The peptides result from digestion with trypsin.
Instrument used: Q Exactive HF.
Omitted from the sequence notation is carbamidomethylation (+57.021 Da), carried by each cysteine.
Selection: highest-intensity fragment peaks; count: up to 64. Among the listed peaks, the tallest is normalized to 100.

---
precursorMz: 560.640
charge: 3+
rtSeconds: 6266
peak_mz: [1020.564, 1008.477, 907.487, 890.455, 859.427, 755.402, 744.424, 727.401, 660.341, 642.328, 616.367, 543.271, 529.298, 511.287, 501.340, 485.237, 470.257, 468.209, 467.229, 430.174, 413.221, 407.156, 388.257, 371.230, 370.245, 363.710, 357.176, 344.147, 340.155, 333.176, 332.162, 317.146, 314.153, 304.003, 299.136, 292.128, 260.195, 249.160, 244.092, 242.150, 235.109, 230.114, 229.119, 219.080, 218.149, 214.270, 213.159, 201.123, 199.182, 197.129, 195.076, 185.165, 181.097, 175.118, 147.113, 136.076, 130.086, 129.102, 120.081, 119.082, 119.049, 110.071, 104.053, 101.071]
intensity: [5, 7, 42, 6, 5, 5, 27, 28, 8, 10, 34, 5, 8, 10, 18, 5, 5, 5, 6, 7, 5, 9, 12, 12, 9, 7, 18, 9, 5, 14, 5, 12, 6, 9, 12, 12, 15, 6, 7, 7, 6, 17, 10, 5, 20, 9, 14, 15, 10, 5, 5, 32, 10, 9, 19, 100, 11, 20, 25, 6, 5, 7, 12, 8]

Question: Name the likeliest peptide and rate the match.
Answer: LVTQSMIYQDIQLK
P(correct): 0.99

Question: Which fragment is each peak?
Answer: y_1 (147.11), y_2 (260.20), y_3 (388.26), y_4 (501.34), y_5 (616.37), y_6 (744.42), y_7 (907.49), y_8 (1020.56), b_2 (213.16), b_5 (529.30), b_6 (660.34), y_1-H2O (129.10), y_1-NH3 (130.09), y_3-H2O (370.25), y_3-NH3 (371.23), y_6-NH3 (727.40), y_6-H2O++ (363.71), y_7-NH3 (890.46), b_5-H2O (511.29), b_6-H2O (642.33), a_2 (185.17), internal-VT (201.12), internal-SM (219.08), internal-DI (229.12), internal-TQ (230.11), internal-IQ (242.15), internal-QD (244.09), internal-YQ (292.13), internal-TQS-H2O (299.14), internal-SMI-H2O (314.15), internal-TQS (317.15), internal-SMI (332.16), internal-QDI (357.18), internal-YQD (407.16), internal-DIQL (470.26), internal-QDIQ (485.24), Q immonium (101.07), M immonium (104.05), Y immonium (136.08)